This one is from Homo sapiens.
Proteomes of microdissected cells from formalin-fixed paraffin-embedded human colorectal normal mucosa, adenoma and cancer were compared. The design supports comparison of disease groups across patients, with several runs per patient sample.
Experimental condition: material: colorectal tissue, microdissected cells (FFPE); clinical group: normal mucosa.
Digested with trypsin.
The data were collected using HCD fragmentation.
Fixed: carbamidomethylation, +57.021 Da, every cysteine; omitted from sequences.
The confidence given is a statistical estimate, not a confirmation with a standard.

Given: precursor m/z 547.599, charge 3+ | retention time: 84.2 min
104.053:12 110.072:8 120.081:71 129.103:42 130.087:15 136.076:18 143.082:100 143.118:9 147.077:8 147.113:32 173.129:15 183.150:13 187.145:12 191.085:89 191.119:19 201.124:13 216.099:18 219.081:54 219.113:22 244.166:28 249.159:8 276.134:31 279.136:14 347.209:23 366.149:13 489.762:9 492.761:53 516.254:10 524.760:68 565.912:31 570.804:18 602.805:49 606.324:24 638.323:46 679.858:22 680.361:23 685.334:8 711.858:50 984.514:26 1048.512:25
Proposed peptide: SMFAGVPTM(+15.99)RESSPK [strong]
Molecular formula: C69H113N19O23S2
Calculated monoisotopic mass: 1639.7698 Da
Intensity explained: 72%
Source protein: Surfeit locus protein 4 (SURF4, O15260)
Species: Homo sapiens
Residues the ladder does not order: S1-M2, G5-V6, P7-S13
Assignments:
104.053 12 M immonium
110.072 8 ?
120.081 71 F immonium
129.103 42 y1-H2O+
130.087 15 y1-NH3+
136.076 18 ?
143.082 100 ?
143.118 9 ?
147.077 8 ?
147.113 32 y1+
173.129 15 ?
183.150 13 ?
187.145 12 ?
191.085 89 a2+
191.119 19 internal FA-CO
201.124 13 ?
216.099 18 ?
219.081 54 b2+
219.113 22 internal FA
244.166 28 y2+
249.159 8 ?
276.134 31 internal FAG
279.136 14 ?
347.209 23 ?
366.149 13 b3+
489.762 9 ?
492.761 53 y9-CH4SO++
516.254 10 ?
524.760 68 y9++
565.912 31 ?
570.804 18 y11-CH4SO++
602.805 49 y11++
606.324 24 y12-CH4SO++
638.323 46 y12++
679.858 22 y13-CH4SO++
680.361 23 y13-CH4SO++ isotope
685.334 8 ?
711.858 50 y13++
984.514 26 y9-CH4SO+
1048.512 25 y9+